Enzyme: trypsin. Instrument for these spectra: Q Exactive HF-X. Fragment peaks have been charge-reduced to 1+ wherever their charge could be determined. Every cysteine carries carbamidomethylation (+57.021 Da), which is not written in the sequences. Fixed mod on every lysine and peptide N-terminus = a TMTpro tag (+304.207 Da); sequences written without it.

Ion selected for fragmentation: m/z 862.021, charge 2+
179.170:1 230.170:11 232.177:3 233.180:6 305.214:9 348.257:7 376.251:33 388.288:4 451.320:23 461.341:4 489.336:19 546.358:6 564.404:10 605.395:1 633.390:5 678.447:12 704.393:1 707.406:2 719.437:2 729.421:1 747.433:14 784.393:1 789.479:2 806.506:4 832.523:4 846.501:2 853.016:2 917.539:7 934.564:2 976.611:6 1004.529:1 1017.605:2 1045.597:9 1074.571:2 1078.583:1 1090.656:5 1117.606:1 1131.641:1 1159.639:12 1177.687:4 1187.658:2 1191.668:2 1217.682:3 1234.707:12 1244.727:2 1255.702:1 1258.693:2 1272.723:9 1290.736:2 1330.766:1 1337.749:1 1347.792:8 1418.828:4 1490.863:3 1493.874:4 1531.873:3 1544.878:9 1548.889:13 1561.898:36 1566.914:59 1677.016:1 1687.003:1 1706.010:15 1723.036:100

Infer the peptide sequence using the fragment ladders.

From precursor m/z 862.021 and charge 2+, the neutral mass comes to 1722.027 Da.

Reading from the C-terminal end, the y series starts at water plus a proton (19.018):
y1 451.320: +432.302 = K(+304.21)
y2 564.404: +113.084 = L/I
y3 678.447: +114.043 = N
y4 806.506: +128.059 = Q
y6 976.611: +170.105 = a gap, perhaps A + V, or G + L/I
y7 1090.656: +114.045 = N
y8 1177.687: +87.031 = S
y9 1234.707: +57.020 = G
y10 1347.792: +113.085 = L/I
Last y -> MH+ (whole peptide): 375.24 = A with the terminal +304.21

From a start of one proton (1.007), the b ions read from the N-terminal end:
b1 376.251: +375.244 = A with the terminal +304.21
b2 489.336: +113.085 = L/I
b3 546.358: +57.022 = G
b4 633.390: +87.032 = S
b5 747.433: +114.043 = N
b7 917.539: +170.106 = a gap, perhaps A + V, or G + L/I
b8 1045.597: +128.058 = Q
b9 1159.639: +114.042 = N
b10 1272.723: +113.084 = L/I
Taking water and the last b ion from MH+ leaves 432.30 = K(+304.21)

These singly charged ions give only part of the sequence: ALGSN{170.106}QNLK. L is written for L/I.

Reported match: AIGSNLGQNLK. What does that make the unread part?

LG weighs 170.106, for the gap of 170.106.
Calculated mass 1722.029 Da; observed 1722.027 Da.

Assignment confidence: very high, 99%
What each peak is: 1723.036 [precursor]; 376.251 [b1]; 451.320 [y1]; 489.336 [b2]; 747.433 [b5]; 1234.707 [y9]; 1159.639 [b9]; 678.447 [y3]; 564.404 [y2]; 1045.597 [b8]; 305.214 [cleaved tag]; 1272.723 [b10]; 1347.792 [y10]; 348.257 [a1]; 917.539 [b7]; 976.611 [y6]; 546.358 [b3]; 633.390 [b4]; 1090.656 [y7]; 806.506 [y4]; 461.341 [a2]; 1177.687 [y8]; 1217.682 [y9-NH3]; 853.016 [precursor-H2O²⁺]; 1244.727 [a10]; 719.437 [a5]; 846.501 [y5-NH3]; 789.479 [y4-NH3]; 1017.605 [a8]; 729.421 [b5-H2O]; 605.395 [a4]; 1131.641 [a9]; 1330.766 [y10-NH3]; 1255.702 [b10-NH3]